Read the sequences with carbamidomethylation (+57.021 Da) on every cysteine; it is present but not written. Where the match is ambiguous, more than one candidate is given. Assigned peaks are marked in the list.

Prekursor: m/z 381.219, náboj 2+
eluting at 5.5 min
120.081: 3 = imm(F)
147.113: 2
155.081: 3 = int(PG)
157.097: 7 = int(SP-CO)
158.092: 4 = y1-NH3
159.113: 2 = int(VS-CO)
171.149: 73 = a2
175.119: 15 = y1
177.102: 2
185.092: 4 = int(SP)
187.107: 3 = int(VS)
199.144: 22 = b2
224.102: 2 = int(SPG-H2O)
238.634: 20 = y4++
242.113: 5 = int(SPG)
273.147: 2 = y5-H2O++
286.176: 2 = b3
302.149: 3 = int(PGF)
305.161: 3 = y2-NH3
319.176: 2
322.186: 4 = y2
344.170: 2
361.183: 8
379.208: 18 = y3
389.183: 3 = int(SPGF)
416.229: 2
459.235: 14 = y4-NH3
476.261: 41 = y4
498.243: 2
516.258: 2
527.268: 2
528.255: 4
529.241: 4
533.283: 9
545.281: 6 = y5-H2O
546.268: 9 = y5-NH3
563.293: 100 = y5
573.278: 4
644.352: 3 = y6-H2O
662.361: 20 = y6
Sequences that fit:
  VVSPGFR	99%
Mods: none
Chemical formula: C35H56N10O9
Cleavages seen: 6 of 6
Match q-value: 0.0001
Precursor neutral mass: 760.423 Da
Order taken from the database: none

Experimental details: Sample conditions: material: cells. Protease used: trypsin. Instrument used: Orbitrap Fusion Lumos.